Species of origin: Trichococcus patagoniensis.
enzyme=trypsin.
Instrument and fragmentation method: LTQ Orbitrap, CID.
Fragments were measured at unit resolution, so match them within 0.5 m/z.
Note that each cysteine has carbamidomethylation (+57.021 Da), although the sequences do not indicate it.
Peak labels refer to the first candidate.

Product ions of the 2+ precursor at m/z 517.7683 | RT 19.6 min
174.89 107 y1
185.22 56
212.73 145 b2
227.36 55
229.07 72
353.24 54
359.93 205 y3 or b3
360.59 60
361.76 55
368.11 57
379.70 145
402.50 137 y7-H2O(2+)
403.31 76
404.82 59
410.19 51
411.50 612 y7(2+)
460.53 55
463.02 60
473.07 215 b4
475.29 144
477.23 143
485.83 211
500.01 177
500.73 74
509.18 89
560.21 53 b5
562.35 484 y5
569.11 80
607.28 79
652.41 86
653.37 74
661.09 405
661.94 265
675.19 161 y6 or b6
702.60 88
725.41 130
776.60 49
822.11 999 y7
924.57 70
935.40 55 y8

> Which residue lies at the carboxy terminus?
It is arginine (R).

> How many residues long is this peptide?
Number of residues: 9.

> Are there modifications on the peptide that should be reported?
Yes: oxidation on M3.

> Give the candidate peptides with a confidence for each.
VLM(+15.99)LSDNAR
Est. probability: 99%

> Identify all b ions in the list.
b2, b4 and b5.

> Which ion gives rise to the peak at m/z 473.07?
At m/z 473.07 the ion is b4, which denotes the first 4 residues (VLML), charge 1+.